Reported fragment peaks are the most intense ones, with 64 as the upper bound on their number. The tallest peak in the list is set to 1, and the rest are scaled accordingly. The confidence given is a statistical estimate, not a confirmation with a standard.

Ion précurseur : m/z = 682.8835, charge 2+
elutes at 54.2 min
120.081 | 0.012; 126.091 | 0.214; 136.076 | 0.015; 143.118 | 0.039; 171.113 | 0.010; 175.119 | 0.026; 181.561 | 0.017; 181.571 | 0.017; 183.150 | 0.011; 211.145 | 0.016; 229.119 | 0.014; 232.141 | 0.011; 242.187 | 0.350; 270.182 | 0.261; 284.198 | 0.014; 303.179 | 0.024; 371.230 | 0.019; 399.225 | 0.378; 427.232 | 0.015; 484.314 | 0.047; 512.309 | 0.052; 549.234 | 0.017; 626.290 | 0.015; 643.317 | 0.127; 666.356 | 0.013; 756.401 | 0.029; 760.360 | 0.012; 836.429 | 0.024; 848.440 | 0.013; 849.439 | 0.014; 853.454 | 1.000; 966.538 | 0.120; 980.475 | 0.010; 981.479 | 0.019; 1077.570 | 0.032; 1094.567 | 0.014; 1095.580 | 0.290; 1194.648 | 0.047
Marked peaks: y1 175.119, y2 232.141, y3 303.179, y6 643.317, y7 756.401, y8 853.454, y8++ 427.232, y9 966.538, y10 1095.580, y11 1194.648, b2 270.182, b3 399.225, b4 512.309, y6-NH3 626.290, y8-NH3 836.429, y10-H2O 1077.570, a1 143.118, a2 242.187, a3 371.230, a4 484.314, int IP-CO 183.150, int IP 211.145, int VE 229.119, imm. K(ac)-NH3 126.091
Best hit: K[+42.0106]VEIPLPNEAGR
How sure: almost certain
Precursor mass error: +4.7 ppm | Bond coverage: 9 of 11 | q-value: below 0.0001 | From protein: 26S proteasome subunit RPT4 (RPT4, P53549) | Position in protein: 346-357 | Taxon: Saccharomyces cerevisiae | Order not fixed by the main ion series: P7-E9

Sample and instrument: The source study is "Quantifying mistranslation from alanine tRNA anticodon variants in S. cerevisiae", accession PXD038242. The material is from Saccharomyces cerevisiae. Sample details: material: cells; medium: medium lacking leucine and uracil. The digest was prepared with trypsin. Peptides were fragmented with HCD and the spectra were recorded on Orbitrap Eclipse.